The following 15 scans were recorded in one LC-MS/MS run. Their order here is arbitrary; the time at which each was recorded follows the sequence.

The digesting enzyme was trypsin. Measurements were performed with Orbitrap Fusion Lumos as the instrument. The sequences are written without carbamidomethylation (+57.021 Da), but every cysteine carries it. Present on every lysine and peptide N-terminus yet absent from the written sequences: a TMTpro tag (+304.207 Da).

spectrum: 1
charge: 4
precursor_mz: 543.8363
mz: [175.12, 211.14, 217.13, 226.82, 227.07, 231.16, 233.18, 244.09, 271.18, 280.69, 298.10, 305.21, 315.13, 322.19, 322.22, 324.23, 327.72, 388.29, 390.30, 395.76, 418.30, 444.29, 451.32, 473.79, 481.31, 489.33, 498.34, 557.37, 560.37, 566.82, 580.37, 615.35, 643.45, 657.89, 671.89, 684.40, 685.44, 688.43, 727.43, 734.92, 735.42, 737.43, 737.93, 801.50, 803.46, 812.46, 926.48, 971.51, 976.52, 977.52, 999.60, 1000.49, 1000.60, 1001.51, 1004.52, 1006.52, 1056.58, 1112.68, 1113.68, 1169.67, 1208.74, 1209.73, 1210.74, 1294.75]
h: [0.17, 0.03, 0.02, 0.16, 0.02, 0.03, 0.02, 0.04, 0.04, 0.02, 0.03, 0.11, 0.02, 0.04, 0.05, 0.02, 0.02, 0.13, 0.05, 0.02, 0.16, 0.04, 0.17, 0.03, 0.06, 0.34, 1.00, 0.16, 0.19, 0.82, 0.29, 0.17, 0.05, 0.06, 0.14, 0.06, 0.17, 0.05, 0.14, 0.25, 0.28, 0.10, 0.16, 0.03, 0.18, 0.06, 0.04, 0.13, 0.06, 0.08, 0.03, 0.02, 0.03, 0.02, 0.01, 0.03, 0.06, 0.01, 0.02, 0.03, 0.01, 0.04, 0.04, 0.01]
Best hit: LAAQDPLKFEK [0.99]
Ion assignments:
451.32 y1+
580.37 y2+
727.43 y3+
685.44 y6++
418.30 b1+
489.33 b2+
560.37 b3+
688.43 b4+
803.46 b5+
390.30 a1+
315.13 internal-AQD
643.45 internal-PLK
305.21 whole tag
Another precursor seems to contribute: RLPFQADPILR, charge 3, m/z 544.00; its peaks: y1+ 175.12, y4+ 498.34, y6+ 684.40, y7+ 812.46, y9+ 1056.58, y10+ 1169.67
tR = 70.5 min

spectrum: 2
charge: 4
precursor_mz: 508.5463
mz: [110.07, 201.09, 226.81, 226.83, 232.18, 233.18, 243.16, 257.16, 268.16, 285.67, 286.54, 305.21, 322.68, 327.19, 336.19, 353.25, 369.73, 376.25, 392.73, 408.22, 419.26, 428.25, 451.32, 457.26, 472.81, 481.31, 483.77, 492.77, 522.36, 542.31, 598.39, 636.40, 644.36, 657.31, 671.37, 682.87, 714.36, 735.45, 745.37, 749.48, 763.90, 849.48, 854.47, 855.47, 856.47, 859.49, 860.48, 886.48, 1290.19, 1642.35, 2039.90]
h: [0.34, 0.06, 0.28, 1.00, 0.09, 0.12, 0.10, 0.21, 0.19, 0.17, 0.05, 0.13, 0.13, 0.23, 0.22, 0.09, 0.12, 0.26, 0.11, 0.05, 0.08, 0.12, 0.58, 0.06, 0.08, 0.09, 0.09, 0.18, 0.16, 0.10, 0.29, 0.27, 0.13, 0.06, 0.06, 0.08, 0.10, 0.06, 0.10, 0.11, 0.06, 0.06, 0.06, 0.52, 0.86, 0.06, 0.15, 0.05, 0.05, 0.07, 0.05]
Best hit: AHGTIAEVVNHFK [0.99]
Ion assignments:
451.32 y1+
598.39 y2+
735.45 y3+
849.48 y4+
376.25 b1+
257.16 b2++
285.67 b3++
671.37 b4+
336.19 b4++
392.73 b5++
428.25 b6++
492.77 b7++
542.31 b8++
327.19 b4-H2O++
483.77 b7-H2O++
110.07 imm H
305.21 whole tag
tR = 66.0 min

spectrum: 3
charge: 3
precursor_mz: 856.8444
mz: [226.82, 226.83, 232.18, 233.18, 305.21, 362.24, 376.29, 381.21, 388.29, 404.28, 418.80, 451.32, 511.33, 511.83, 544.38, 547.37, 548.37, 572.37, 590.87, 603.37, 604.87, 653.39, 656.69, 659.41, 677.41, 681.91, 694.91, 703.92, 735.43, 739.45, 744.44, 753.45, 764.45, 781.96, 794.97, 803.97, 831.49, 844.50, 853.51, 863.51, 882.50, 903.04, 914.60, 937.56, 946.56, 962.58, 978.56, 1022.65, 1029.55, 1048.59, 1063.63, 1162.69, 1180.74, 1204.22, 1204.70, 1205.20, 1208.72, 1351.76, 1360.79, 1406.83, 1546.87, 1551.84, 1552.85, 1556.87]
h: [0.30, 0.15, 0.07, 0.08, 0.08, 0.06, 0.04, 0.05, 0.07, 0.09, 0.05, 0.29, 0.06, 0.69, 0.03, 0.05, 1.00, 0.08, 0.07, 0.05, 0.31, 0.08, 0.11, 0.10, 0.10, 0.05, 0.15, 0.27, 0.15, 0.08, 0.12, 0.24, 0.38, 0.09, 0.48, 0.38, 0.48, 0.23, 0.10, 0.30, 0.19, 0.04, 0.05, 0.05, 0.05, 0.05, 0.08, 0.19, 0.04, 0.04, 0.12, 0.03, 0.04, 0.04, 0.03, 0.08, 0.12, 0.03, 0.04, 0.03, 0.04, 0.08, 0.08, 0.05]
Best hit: VKADWPTVTVVSEPK [0.99]
Ion assignments:
451.32 y1+
548.37 y2+
677.41 y3+
764.45 y4+
863.51 y5+
962.58 y6+
1063.63 y7+
1162.69 y8+
1360.79 y10+
1546.87 y11+
404.28 b1+
418.80 b2++
1022.65 b4+
511.83 b4++
1208.72 b5+
604.87 b5++
653.39 b6++
1406.83 b7+
703.92 b7++
753.45 b8++
803.97 b9++
853.51 b10++
903.04 b11++
946.56 b12++
659.41 y3-H2O+
694.91 b7-H2O++
744.44 b8-H2O++
794.97 b9-H2O++
844.50 b10-H2O++
376.29 a1+
1180.74 a5+
305.21 whole tag
tR = 73.8 min

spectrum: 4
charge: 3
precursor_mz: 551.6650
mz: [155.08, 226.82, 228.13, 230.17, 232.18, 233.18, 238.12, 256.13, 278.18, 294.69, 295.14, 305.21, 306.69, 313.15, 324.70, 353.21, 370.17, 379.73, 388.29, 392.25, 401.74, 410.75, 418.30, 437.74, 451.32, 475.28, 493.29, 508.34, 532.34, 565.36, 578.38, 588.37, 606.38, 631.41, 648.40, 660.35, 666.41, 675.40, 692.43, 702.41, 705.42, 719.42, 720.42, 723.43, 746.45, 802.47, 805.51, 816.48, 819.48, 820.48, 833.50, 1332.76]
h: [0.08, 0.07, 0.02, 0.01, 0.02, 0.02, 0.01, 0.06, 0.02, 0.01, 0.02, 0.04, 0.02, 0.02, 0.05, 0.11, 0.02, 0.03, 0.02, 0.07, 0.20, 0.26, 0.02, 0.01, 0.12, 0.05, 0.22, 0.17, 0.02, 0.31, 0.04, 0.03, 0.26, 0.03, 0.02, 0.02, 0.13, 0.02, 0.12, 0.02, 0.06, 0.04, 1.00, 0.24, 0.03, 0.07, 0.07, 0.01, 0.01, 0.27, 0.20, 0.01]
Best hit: STLNIPGTGGK [0.99]
Ion assignments:
451.32 y1+
508.34 y2+
565.36 y3+
666.41 y4+
723.43 y5+
820.48 y6+
410.75 y6++
392.25 b1+
493.29 b2+
606.38 b3+
720.42 b4+
833.50 b5+
648.40 y4-H2O+
324.70 y4-H2O++
705.42 y5-H2O+
353.21 y5-H2O++
802.47 y6-H2O+
401.74 y6-H2O++
475.28 b2-H2O+
588.37 b3-H2O+
702.41 b4-H2O+
816.48 b5-NH3+
578.38 a3+
692.43 a4+
805.51 a5+
155.08 internal-PG
228.13 internal-LN
238.12 internal-PGT-H2O
256.13 internal-PGT
313.15 internal-PGTG
370.17 internal-PGTGG
305.21 whole tag
tR = 60.1 min

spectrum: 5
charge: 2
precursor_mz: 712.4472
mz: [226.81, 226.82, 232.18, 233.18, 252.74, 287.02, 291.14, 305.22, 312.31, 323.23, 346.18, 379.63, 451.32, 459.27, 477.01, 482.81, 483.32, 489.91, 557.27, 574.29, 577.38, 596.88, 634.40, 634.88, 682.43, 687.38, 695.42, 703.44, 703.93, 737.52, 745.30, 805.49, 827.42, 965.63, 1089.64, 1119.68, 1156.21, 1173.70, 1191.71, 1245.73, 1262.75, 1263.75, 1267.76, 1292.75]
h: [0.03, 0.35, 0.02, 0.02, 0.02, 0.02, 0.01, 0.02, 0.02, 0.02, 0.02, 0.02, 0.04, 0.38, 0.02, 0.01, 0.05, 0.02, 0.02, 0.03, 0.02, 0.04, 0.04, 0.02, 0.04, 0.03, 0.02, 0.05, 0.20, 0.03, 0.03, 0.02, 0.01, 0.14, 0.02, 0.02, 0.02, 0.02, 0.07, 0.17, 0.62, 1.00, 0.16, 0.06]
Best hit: KLDLNGR [0.95]
Ion assignments:
346.18 y3+
459.27 y4+
574.29 y5+
687.38 y6+
737.52 b1+
965.63 b3+
596.88 b5++
557.27 y5-NH3+
703.44 prec-H2O++
703.93 prec-NH3++
305.22 whole tag
tR = 48.3 min

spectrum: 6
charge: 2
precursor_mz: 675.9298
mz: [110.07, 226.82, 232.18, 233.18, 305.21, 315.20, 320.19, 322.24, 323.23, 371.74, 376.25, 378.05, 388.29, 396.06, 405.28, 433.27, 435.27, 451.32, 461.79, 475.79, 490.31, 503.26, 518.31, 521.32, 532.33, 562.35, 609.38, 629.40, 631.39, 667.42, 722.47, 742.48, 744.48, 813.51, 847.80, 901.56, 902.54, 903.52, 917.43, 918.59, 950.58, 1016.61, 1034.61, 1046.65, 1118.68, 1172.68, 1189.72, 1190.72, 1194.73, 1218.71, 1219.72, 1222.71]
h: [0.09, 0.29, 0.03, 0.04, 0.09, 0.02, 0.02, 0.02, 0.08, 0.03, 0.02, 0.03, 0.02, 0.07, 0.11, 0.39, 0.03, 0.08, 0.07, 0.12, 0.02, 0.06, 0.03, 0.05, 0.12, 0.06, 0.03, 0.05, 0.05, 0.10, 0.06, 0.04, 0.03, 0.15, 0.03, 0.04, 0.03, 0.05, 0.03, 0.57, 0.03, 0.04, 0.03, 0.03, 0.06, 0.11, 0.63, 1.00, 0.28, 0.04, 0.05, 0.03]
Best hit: QPVIAHLIR [0.98]
Ion assignments:
609.38 y5+
722.47 y6+
918.59 y8+
433.27 b1+
629.40 b3+
742.48 b4+
813.51 b5+
950.58 b6+
475.79 b6++
532.33 b7++
521.32 y4-NH3+
901.56 y8-NH3+
405.28 a1+
667.42 prec-NH3++
435.27 internal-IAHL
518.31 internal-PVIAH
631.39 internal-PVIAHL
110.07 imm H
305.21 whole tag
tR = 61.1 min

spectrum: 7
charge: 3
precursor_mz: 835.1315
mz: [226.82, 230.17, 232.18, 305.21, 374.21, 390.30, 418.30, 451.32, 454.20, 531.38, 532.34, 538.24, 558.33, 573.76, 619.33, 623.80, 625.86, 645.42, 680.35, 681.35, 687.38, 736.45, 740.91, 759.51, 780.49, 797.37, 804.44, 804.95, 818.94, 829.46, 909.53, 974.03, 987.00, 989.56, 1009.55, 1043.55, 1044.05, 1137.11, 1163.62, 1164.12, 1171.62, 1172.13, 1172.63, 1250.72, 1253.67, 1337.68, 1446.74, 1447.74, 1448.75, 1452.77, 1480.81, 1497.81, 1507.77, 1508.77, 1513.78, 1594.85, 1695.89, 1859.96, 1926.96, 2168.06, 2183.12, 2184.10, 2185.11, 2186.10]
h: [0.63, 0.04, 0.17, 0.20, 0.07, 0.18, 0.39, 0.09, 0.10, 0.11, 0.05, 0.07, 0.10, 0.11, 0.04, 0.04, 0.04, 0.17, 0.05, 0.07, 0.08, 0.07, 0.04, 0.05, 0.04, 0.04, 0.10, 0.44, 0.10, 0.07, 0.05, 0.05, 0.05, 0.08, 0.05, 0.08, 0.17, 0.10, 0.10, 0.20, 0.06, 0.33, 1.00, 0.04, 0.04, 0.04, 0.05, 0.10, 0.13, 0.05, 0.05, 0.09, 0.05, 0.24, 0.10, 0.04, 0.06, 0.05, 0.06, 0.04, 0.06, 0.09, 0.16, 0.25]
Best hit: ILNYTNTEMKEAIAQR [0.99]
Ion assignments:
374.21 y3+
558.33 y5+
687.38 y6+
1250.72 y8+
625.86 y8++
1480.81 y10+
740.91 y10++
1594.85 y11+
1695.89 y12+
987.00 y14++
1043.55 y15++
418.30 b1+
531.38 b2+
645.42 b3+
909.53 b5+
1253.67 b8+
390.30 a1+
829.46 prec-NH3+++
305.21 whole tag
1044.05 y15++ isotope
tR = 75.7 min

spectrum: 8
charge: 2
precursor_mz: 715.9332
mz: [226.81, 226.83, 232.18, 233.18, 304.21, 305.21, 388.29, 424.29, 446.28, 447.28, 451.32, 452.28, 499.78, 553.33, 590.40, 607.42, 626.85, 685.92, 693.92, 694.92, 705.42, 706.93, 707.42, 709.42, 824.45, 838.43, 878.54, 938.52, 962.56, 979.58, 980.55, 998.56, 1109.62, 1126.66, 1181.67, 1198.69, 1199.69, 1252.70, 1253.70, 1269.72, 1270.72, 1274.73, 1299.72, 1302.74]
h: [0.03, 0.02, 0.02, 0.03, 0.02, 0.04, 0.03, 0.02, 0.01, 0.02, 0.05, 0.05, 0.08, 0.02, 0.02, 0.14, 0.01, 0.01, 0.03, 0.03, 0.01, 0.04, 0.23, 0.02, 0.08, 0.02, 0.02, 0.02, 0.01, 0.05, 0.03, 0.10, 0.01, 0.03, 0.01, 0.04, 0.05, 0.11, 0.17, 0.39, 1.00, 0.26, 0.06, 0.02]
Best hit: FTGVDRK [0.99]
Ion assignments:
451.32 y1+
607.42 y2+
878.54 y5+
979.58 y6+
452.28 b1+
553.33 b2+
709.42 b4+
824.45 b5+
980.55 b6+
590.40 y2-NH3+
705.42 y3-NH3+
962.56 y6-NH3+
424.29 a1+
706.93 prec-H2O++
707.42 prec-NH3++
305.21 whole tag
tR = 46.8 min

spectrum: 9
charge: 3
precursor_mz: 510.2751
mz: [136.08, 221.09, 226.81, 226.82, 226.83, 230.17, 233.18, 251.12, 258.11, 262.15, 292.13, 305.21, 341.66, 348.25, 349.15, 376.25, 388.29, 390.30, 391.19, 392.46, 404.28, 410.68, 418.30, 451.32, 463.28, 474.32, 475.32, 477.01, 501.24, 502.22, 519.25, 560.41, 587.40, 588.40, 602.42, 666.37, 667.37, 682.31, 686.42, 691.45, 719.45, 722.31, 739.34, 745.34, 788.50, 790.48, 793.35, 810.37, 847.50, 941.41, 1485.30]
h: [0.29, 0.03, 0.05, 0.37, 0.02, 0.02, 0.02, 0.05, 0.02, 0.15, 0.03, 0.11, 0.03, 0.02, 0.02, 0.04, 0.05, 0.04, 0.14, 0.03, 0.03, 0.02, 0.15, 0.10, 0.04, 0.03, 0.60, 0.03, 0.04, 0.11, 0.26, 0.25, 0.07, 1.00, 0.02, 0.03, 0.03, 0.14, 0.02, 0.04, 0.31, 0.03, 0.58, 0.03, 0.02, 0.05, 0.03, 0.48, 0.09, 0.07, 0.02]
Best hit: LGLMAGYQESR [0.99]
Ion assignments:
262.15 y2+
391.19 y3+
519.25 y4+
682.31 y5+
341.66 y5++
739.34 y6+
810.37 y7+
941.41 y8+
418.30 b1+
475.32 b2+
588.40 b3+
719.45 b4+
790.48 b5+
847.50 b6+
501.24 y4-H2O+
502.22 y4-NH3+
251.12 y4-H2O++
722.31 y6-NH3+
793.35 y7-NH3+
390.30 a1+
560.41 a3+
691.45 a4+
221.09 internal-GY
258.11 internal-QE
292.13 internal-YQ
349.15 internal-GYQ
136.08 imm Y
305.21 whole tag
tR = 66.6 min

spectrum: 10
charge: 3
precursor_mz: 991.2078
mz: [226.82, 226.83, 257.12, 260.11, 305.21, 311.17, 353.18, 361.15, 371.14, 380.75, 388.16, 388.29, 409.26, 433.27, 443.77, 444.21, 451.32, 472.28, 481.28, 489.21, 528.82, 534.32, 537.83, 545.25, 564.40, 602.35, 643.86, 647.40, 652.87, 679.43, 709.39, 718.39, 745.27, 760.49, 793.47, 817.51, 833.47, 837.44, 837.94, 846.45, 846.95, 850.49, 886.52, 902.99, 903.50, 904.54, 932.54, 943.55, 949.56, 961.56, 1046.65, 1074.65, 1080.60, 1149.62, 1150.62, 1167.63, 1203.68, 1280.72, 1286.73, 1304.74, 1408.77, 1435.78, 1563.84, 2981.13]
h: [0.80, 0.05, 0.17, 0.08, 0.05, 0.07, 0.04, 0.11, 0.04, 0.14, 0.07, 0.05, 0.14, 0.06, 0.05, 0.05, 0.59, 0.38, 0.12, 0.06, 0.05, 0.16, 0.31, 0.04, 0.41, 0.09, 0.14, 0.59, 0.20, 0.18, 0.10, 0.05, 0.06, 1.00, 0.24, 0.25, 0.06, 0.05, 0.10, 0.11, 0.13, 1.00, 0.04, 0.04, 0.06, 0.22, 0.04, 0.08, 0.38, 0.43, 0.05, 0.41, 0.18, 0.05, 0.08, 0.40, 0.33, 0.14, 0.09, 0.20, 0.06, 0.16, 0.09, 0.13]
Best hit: GATLIGSGIETMQQISMVGNDLK [0.99]
Ion assignments:
451.32 y1+
564.40 y2+
679.43 y3+
793.47 y4+
850.49 y5+
949.56 y6+
1080.60 y7+
1167.63 y8+
1280.72 y9+
1408.77 y10+
433.27 b2+
534.32 b3+
647.40 b4+
760.49 b5+
817.51 b6+
904.54 b7+
961.56 b8+
1074.65 b9+
1203.68 b10+
1304.74 b11+
1435.78 b12+
1563.84 b13+
833.47 y5-NH3+
1149.62 y8-H2O+
886.52 b7-H2O+
943.55 b8-H2O+
1286.73 b11-H2O+
1046.65 a9+
257.12 internal-QQ
260.11 internal-MQ
361.15 internal-TMQ
388.16 internal-MQQ
489.21 internal-TMQQ
305.21 whole tag
tR = 91.3 min

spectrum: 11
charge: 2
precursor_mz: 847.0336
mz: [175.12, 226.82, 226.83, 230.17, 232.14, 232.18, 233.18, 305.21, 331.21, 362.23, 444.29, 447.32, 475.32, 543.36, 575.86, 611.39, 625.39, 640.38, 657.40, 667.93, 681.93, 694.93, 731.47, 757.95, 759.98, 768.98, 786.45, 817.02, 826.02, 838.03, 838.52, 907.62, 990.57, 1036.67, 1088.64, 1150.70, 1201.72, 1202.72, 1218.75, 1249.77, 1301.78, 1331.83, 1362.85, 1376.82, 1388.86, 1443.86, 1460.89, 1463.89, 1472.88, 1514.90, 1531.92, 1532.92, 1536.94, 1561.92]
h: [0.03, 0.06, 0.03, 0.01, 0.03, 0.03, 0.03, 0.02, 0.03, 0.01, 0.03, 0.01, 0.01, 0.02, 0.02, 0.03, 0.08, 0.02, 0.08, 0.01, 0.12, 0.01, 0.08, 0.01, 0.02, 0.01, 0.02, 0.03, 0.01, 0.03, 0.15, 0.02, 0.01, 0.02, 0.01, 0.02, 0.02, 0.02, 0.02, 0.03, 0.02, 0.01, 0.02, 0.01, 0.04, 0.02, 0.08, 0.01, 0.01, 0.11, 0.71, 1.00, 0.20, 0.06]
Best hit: GLKENVIVGR [0.99]
Ion assignments:
175.12 y1+
232.14 y2+
331.21 y3+
444.29 y4+
543.36 y5+
657.40 y6+
786.45 y7+
1218.75 y8+
1331.83 y9+
362.23 b1+
475.32 b2+
907.62 b3+
1036.67 b4+
1150.70 b5+
575.86 b5++
1249.77 b6+
625.39 b6++
1362.85 b7+
681.93 b7++
731.47 b8++
759.98 b9++
640.38 y6-NH3+
1201.72 y8-NH3+
447.32 a2+
838.03 prec-H2O++
838.52 prec-NH3++
305.21 whole tag
1202.72 y8-NH3+ isotope
tR = 54.9 min

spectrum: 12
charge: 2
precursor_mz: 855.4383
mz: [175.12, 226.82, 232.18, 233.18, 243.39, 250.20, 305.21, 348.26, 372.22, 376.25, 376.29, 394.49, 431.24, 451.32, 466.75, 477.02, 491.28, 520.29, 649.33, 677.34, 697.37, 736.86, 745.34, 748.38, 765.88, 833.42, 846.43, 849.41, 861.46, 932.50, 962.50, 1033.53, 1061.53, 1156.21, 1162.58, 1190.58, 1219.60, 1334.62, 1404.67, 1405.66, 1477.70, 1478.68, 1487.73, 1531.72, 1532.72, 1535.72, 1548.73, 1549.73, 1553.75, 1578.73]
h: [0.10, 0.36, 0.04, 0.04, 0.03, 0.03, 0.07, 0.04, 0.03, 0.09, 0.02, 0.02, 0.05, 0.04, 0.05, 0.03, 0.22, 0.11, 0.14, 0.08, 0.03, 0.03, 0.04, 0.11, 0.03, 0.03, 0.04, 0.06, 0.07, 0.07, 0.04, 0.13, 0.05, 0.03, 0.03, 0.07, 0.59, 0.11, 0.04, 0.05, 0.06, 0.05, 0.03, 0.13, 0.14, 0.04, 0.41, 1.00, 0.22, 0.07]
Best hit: ADGEALAEEMTLR [0.99]
Ion assignments:
175.12 y1+
520.29 y4+
649.33 y5+
849.41 y7+
962.50 y8+
1033.53 y9+
1162.58 y10+
1219.60 y11+
1334.62 y12+
376.25 b1+
491.28 b2+
677.34 b4+
748.38 b5+
861.46 b6+
932.50 b7+
1061.53 b8+
1190.58 b9+
372.22 y3-NH3+
1404.67 b11-H2O+
348.26 a1+
846.43 prec-H2O++
305.21 whole tag
1405.66 b11-H2O+ isotope
tR = 69.2 min

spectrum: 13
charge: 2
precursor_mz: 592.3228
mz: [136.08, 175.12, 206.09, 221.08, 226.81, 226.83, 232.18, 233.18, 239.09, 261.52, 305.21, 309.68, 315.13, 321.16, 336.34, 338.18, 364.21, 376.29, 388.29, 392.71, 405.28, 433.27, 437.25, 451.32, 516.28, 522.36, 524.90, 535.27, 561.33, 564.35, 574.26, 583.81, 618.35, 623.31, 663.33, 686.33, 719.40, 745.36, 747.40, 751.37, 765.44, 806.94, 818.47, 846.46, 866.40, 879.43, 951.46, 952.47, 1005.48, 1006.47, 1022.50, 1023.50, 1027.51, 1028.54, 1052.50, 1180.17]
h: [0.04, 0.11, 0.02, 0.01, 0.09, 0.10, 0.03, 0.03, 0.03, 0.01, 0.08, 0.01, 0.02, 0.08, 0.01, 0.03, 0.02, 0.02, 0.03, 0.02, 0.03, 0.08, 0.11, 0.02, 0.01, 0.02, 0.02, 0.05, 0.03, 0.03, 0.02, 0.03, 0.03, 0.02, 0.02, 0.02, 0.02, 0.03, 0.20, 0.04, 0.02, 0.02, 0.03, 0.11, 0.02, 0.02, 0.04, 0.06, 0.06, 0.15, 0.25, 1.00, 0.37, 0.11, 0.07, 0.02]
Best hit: QQGEVYR [0.99]
Ion assignments:
175.12 y1+
338.18 y2+
437.25 y3+
623.31 y5+
751.37 y6+
433.27 b1+
561.33 b2+
618.35 b3+
747.40 b4+
846.46 b5+
321.16 y2-NH3+
405.28 a1+
719.40 a4+
818.47 a5+
583.81 prec-NH3++
315.13 internal-QGE
136.08 imm Y
305.21 whole tag
tR = 30.2 min

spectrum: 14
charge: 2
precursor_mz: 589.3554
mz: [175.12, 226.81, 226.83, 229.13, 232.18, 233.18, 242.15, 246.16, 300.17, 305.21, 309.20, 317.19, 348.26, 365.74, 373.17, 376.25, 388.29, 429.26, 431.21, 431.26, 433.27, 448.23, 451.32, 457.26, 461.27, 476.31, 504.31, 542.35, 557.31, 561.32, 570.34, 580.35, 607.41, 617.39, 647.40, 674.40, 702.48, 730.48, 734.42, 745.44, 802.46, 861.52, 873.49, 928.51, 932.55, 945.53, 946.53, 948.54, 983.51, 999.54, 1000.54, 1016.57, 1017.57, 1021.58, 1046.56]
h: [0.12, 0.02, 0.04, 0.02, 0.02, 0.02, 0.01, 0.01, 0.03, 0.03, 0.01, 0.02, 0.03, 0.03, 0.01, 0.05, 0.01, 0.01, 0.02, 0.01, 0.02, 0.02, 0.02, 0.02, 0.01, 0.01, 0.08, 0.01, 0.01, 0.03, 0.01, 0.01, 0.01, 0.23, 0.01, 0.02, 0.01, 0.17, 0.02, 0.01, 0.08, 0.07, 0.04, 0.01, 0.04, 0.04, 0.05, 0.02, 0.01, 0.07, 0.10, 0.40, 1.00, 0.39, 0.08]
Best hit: AGALIMAAR [0.99]
Ion assignments:
175.12 y1+
246.16 y2+
317.19 y3+
448.23 y4+
561.32 y5+
674.40 y6+
745.44 y7+
802.46 y8+
376.25 b1+
433.27 b2+
504.31 b3+
617.39 b4+
730.48 b5+
861.52 b6+
932.55 b7+
229.13 y2-NH3+
300.17 y3-NH3+
431.21 y4-NH3+
348.26 a1+
476.31 a3+
702.48 a5+
580.35 prec-H2O++
242.15 internal-GAL
305.21 whole tag
tR = 62.6 min

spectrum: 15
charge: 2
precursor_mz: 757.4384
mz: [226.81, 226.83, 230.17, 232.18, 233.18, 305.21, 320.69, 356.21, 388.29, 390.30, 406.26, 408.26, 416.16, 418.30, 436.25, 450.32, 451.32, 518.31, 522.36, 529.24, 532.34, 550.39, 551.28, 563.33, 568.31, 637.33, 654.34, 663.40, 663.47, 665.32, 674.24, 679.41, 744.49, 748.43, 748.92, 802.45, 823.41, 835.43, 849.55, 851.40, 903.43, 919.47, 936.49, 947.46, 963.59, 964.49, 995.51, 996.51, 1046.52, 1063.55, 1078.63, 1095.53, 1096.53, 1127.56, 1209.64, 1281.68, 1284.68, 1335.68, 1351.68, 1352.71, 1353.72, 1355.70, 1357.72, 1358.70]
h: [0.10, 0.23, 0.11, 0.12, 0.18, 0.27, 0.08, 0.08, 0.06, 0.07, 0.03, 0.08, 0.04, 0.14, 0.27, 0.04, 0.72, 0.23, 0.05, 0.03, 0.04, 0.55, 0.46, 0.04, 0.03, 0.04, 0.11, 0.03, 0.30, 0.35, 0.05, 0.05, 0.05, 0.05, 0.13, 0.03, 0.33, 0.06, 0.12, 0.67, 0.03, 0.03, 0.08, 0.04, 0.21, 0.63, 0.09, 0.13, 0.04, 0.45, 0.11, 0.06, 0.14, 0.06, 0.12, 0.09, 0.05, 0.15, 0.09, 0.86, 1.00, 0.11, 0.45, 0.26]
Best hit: MDNWIVK [0.99]
Ion assignments:
451.32 y1+
550.39 y2+
663.47 y3+
849.55 y4+
963.59 y5+
1078.63 y6+
436.25 b1+
551.28 b2+
665.32 b3+
851.40 b4+
964.49 b5+
1063.55 b6+
947.46 b5-NH3+
1046.52 b6-NH3+
408.26 a1+
637.33 a3+
823.41 a4+
936.49 a5+
748.43 prec-H2O++
748.92 prec-NH3++
416.16 internal-DNW
529.24 internal-DNWI
305.21 whole tag
Another precursor seems to contribute: LGGFGSGDMLVR, charge 2, m/z 756.91; its peaks: y4+ 518.31, b3+ 532.34, b4+ 679.41, b8+ 995.51, y11+ 1095.53
tR = 75.3 min